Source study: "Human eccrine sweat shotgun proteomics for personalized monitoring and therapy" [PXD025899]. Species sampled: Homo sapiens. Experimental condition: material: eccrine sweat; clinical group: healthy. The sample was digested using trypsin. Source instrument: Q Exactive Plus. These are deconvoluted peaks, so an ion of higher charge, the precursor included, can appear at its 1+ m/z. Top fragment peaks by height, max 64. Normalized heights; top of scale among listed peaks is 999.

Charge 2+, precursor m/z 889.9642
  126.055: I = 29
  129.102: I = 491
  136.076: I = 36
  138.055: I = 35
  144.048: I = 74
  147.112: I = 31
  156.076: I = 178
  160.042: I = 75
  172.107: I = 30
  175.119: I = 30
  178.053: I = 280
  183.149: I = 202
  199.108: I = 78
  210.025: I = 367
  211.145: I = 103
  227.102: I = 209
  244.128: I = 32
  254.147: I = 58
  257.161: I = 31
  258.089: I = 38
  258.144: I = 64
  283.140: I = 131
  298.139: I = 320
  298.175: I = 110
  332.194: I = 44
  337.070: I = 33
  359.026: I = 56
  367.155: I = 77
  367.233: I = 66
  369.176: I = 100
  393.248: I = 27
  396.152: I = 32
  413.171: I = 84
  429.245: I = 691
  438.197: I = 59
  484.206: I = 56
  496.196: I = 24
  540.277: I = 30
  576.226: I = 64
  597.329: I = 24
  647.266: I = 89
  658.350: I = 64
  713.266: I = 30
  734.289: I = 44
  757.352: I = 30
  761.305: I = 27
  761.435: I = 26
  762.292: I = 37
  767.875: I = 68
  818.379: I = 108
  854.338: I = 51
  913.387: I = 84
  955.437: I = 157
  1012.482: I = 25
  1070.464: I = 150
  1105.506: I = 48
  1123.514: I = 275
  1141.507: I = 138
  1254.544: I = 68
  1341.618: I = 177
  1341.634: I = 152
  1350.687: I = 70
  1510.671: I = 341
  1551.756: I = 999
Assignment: VKPISLADHC[+57.0215]TQPGQK
Confidence: very high
Chemical formula: C76H127N23O24S | Mass error: -0.4 ppm | Intensity explained: 47% | Backbone bonds with an ion: 10 of 15 | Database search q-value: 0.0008 | Species: Homo sapiens | Precursor neutral mass: 1777.914 Da
Peaks accounted for: 147.112 is y1 | 332.194 is y3 | 429.245 is y4 | 658.350 is y6 | 818.379 is y7 | 955.437 is y8 | 1070.464 is y9 | 1141.507 is y10 | 1341.618 is y12 | 1551.756 is y14 | 1350.687 is b12 | 129.102 is y1-H2O | 257.161 is y2-H2O | 258.144 is y2-NH3 | 540.277 is y5-NH3 | 767.875 is y14-NH3 2+ | 211.145 is b2-NH3 | 283.140 is internal QPG | 298.175 is internal PIS